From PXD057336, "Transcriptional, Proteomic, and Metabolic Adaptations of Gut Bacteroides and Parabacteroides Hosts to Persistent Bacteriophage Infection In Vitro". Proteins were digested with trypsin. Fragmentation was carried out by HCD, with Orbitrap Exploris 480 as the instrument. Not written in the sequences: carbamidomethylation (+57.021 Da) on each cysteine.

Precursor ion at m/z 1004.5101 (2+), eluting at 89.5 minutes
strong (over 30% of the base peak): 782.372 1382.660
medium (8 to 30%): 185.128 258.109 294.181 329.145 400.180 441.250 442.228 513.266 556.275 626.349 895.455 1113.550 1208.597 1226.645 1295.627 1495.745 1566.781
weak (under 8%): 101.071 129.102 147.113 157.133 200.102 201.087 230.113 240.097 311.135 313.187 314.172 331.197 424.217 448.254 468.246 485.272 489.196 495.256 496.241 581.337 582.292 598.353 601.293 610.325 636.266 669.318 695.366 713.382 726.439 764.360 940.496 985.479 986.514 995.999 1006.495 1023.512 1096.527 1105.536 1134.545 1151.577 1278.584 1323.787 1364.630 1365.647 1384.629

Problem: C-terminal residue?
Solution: Lysine, K.

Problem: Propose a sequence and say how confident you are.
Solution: LAEQALSSGQQLPEDFFK (probable, 90%)

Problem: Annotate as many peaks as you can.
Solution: 101.071 Q immonium, 129.102 y1-H2O, 147.113 y1, 157.133 a2, 185.128 b2, 200.102 internal QA, 201.087 internal AE, 230.113 internal EQ-CO, 240.097 internal EQ-H2O, 258.109 internal EQ, 294.181 y2, 311.135 internal AEQ-H2O, 313.187 internal QAL, 314.172 b3, 329.145 internal AEQ, 400.180 internal AEQA, 424.217 b4-H2O, 441.250 y3, 442.228 b4, 468.246 internal QLPE, 485.272 a5, 489.196 internal PEDF, 495.256 b5-H2O, 496.241 b5-NH3, 513.266 b5, 556.275 y4, 598.353 a6, 626.349 b6, 636.266 internal PEDFF, 695.366 b7-H2O, 713.382 b7, 764.360 y6-H2O, 782.372 y6, 895.455 y7, 995.999 precursor-NH3^2, 1006.495 y8-NH3, 1023.512 y8, 1096.527 b11-NH3, 1113.550 b11, 1134.545 y9-NH3, 1151.577 y9, 1208.597 y10, 1226.645 b12, 1295.627 y11, 1382.660 y12, 1495.745 y13, 1566.781 y14

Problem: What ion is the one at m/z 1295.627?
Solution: At m/z 1295.627: y11, corresponding to the last 11 residues (SGQQLPEDFFK), charge 1+.

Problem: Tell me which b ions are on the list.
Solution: b2, b3, b4, b5, b6, b7, b11 and b12.

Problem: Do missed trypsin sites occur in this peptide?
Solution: Zero.

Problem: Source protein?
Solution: DUF6249 domain-containing protein (HMPREF2531_05200, A0A139KNY8, Bacteroides intestinalis), residues 130 to 147; number of other genes with the same peptide: 6.